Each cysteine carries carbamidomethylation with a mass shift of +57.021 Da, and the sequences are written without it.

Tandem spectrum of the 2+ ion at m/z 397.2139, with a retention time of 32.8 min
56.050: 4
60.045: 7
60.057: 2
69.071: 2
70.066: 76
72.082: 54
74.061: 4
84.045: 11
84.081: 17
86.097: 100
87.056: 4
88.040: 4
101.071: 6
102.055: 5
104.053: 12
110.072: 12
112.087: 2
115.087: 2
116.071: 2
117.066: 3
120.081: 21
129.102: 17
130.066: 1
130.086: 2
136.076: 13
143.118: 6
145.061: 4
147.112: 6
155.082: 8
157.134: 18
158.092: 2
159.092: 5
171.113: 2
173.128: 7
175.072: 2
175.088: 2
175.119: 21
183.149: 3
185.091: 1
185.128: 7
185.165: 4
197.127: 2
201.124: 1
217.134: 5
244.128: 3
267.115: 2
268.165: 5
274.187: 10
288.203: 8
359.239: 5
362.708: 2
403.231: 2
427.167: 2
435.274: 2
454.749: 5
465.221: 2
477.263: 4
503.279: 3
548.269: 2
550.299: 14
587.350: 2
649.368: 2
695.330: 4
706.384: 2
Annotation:
- y1 +R, 175.119
- y2 +V, 274.187
- y3 +E, 403.231
- y4 +F, 550.299
- y5 +V, 649.368
- y6 +G, 706.384
- b2 +SG, 145.061
- b3 +V, 244.128
- y1-NH3, 158.092
- a1, 60.045
- a2, 117.066
- Imm-V, 72.082
- Imm-E-H2O, 84.045
- Imm-E, 102.055
- Imm-R-NH3, 112.087
- Imm-F, 120.081
Possible identities:
- SGVFEVR	near certain
Formula: C35H56N10O11
Theoretical neutral mass: 792.4130 Da
Intensity explained: 29%
Backbone bonds with an ion: 6 of 6
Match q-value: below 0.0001
Taxon: Myxococcus xanthus
Order not shown by the fragments: none

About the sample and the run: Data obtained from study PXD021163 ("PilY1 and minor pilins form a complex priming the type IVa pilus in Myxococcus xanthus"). Organism of origin: Myxococcus xanthus DK 1622. Experimental condition: strain: DK1622 derivative. Peptides were generated by digestion with trypsin. Spectra from Q Exactive.